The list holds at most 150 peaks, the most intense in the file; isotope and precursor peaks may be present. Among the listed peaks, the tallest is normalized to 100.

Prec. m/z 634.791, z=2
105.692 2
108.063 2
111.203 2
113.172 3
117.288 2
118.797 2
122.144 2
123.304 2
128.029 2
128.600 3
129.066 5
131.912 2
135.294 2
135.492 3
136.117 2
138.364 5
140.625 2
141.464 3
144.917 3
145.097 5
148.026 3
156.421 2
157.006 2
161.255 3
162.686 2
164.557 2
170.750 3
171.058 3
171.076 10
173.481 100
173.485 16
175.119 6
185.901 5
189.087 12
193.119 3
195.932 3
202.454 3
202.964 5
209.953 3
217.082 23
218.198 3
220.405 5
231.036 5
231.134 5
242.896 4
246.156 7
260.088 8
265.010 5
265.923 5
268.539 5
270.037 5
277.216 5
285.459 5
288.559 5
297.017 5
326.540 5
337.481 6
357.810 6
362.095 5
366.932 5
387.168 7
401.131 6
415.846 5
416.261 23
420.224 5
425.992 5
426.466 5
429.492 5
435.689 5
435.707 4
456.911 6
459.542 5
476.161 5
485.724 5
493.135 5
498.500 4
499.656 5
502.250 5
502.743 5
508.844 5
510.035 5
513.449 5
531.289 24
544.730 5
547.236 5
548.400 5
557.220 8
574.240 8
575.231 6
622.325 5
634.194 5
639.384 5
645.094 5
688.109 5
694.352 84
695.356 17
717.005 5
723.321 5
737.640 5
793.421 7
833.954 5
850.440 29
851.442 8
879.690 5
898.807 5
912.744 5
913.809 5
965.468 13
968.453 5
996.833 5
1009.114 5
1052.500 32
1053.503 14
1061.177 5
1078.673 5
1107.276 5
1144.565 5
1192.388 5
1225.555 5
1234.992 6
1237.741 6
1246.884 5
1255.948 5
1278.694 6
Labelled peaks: 175.119 [y1 +R], 246.156 [y2 +A], 416.261 [y4 +AV], 531.289 [y5 +D], 694.352 [y6 +Y], 793.421 [y7 +V], 850.440 [y8 +G], 965.468 [y9 +D], 1052.500 [y10 +S], 217.082 [b2 +TD], 476.161 [b5 +SDG], 575.231 [b6 +V], 401.131 [b4-H2O], 557.220 [b6-H2O], 189.087 [a2], 547.236 [a6], 260.088 [int. SDG], 695.356 [y6 isotope], 851.442 [y8 isotope], 1053.503 [y10 isotope]
Ranked matches:
* TDSDGVYDAVAR (very high, 99%)
Molecular formula: C52H81N15O22 | Theoretical neutral mass: 1267.5681 Da | Explained intensity: 38% | Backbone bonds with an ion: 9 of 11 | Protein's organism: Chlamydomonas reinhardtii | Stretches of unproven order: T1-D2, A9-V10

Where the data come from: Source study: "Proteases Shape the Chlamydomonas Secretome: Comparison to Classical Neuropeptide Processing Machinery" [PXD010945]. Sample organism: Chlamydomonas reinhardtii. Conditions of this sample: material: soluble secretome of mating gametes; extract: SDS-PAGE gel slice, tryptic digest. The proteins underwent trypsin digestion. Data were collected with HCD fragmentation on Orbitrap Fusion.